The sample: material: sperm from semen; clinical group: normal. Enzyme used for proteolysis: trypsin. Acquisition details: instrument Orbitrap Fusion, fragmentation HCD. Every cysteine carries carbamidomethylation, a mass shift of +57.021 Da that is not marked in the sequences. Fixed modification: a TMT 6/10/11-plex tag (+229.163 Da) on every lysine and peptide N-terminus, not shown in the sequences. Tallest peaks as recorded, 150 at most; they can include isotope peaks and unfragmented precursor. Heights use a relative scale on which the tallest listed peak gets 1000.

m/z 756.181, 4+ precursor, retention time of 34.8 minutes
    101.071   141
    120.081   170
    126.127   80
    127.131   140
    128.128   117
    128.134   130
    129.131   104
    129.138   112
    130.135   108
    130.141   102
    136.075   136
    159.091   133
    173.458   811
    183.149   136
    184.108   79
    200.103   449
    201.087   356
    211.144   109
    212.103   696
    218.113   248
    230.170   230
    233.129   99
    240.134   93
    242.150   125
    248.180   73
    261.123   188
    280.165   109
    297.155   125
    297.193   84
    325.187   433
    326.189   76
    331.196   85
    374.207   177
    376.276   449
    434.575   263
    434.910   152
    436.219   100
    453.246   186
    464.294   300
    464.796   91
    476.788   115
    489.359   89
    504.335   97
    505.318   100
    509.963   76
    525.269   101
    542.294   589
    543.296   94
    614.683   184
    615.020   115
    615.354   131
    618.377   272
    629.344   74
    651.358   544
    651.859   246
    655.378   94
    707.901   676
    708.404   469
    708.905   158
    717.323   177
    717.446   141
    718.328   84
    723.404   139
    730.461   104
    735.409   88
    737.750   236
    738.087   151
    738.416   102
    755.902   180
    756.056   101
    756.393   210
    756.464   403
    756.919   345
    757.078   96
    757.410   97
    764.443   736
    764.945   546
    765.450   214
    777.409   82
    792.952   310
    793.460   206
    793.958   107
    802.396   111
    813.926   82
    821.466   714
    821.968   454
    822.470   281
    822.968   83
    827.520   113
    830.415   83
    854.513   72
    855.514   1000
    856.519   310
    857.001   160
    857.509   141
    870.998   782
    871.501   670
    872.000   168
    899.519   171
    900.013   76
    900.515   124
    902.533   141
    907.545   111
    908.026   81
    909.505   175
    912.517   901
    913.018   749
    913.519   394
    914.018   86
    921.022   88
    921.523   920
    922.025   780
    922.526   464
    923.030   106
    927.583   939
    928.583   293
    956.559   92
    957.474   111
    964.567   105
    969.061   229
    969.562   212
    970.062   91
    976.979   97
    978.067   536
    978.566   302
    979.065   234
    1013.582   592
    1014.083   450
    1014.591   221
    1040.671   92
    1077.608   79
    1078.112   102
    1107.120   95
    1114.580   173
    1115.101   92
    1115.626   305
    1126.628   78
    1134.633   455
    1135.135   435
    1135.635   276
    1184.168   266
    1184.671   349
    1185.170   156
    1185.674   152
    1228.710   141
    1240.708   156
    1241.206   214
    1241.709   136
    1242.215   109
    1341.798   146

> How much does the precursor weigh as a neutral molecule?
First m/z − 1.00728, then × 4: 3020.695 Da.

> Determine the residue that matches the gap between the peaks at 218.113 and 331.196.
The residue matching the gap of 113.083 is leucine or isoleucine (L/I), residue mass 113.084.

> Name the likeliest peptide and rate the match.
NDEELNKLLGGVTIAQGGVLPNIQA
Match probability: 99%
Other contenders: none

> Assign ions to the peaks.
| m/z | ion |
|---|---|
| 101.071 | immonium Q |
| 126.127 | tag reporter |
| 127.131 | tag reporter |
| 128.128 | tag reporter |
| 128.134 | tag reporter |
| 129.131 | tag reporter |
| 129.138 | tag reporter |
| 130.135 | tag reporter |
| 130.141 | tag reporter |
| 183.149 | int(LP-CO) |
| 184.108 | int(PN-CO) |
| 200.103 | y2-H2O |
| 201.087 | y2-NH3 |
| 211.144 | int(LP) |
| 212.103 | int(PN) |
| 218.113 | y2 |
| 230.170 | cleaved tag |
| 242.150 | int(IQ) |
| 325.187 | int(LPN) |
| 326.189 | int(LPN) 13C |
| 331.196 | y3 |
| 453.246 | int(PNIQ) |
| 525.269 | y5-NH3 |
| 542.294 | y5 |
| 543.296 | y5 13C |
| 651.358 | b7²⁺ |
| 651.859 | b7²⁺ 13C |
| 655.378 | y6 |
| 707.901 | b8²⁺ |
| 708.404 | b8²⁺ 13C |
| 708.905 | b8²⁺ 13C2 |
| 717.323 | b4 |
| 718.328 | b4 13C |
| 764.443 | b9²⁺ |
| 764.945 | b9²⁺ 13C |
| 765.450 | b9²⁺ 13C2 |
| 792.952 | b10²⁺ |
| 793.460 | b10²⁺ 13C |
| 793.958 | b10²⁺ 13C2 |
| 821.466 | b11²⁺ |
| 821.968 | b11²⁺ 13C |
| 822.470 | b11²⁺ 13C2 |
| 822.968 | b11²⁺ 13C3 |
| 830.415 | b5 |
| 870.998 | b12²⁺ |
| 871.501 | b12²⁺ 13C |
| 872.000 | b12²⁺ 13C2 |
| 912.517 | b13-H2O²⁺ |
| 913.018 | b13-H2O²⁺ 13C |
| 913.519 | b13-H2O²⁺ 13C2 |
| 914.018 | b13-H2O²⁺ 13C3 |
| 921.523 | b13²⁺ |
| 922.025 | b13²⁺ 13C |
| 922.526 | b13²⁺ 13C2 |
| 923.030 | b13²⁺ 13C3 |
| 969.061 | b14-H2O²⁺ |
| 969.562 | b14-H2O²⁺ 13C |
| 970.062 | b14-H2O²⁺ 13C2 |
| 978.067 | b14²⁺ |
| 978.566 | b14²⁺ 13C |
| 979.065 | b14²⁺ 13C2 |
| 1013.582 | b15²⁺ |
| 1014.083 | b15²⁺ 13C |
| 1014.591 | b15²⁺ 13C2 |
| 1077.608 | b16²⁺ |
| 1078.112 | b16²⁺ 13C |
| 1134.633 | b18²⁺ |
| 1135.135 | b18²⁺ 13C |
| 1135.635 | b18²⁺ 13C2 |
| 1184.168 | b19²⁺ |
| 1184.671 | b19²⁺ 13C |
| 1185.170 | b19²⁺ 13C2 |
| 1185.674 | b19²⁺ 13C3 |
| 1240.708 | b20²⁺ |
| 1241.206 | b20²⁺ 13C |
| 1241.709 | b20²⁺ 13C2 |
| 1242.215 | b20²⁺ 13C3 |

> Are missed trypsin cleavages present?
Yes: after K7 (1 in all).